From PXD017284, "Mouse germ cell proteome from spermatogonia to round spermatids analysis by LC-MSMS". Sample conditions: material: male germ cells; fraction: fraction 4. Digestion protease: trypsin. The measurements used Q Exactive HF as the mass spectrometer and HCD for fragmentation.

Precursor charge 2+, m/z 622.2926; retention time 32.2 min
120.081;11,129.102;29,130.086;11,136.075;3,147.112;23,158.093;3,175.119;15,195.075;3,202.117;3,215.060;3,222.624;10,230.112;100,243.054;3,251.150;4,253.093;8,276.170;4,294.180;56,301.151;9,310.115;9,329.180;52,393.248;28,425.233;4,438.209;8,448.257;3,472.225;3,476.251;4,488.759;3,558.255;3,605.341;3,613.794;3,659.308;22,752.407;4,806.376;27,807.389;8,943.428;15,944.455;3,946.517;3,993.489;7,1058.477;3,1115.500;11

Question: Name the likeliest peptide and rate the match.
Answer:
1) KGDHFSYFSR (confident)

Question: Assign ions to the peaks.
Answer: 120.081 [imm F]; 136.075 [imm Y]; 158.093 [y1-NH3]; 175.119 [y1]; 301.151 [b3]; 310.115 [internal GDH]; 438.209 [b4]; 472.225 [y7^2]; 558.255 [y9^2]; 613.794 [precursor-NH3^2]; 659.308 [y5]; 806.376 [y6]; 943.428 [y7]; 1058.477 [y8]; 1115.500 [y9]

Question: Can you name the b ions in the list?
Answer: b3 and b4.

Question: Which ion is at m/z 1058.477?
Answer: m/z: 1058.477 | Ion: y8 | Description: the last 8 residues (DHFSYFSR), charge 1+

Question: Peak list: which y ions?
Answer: y1, y5, y6, y7, y8 and y9.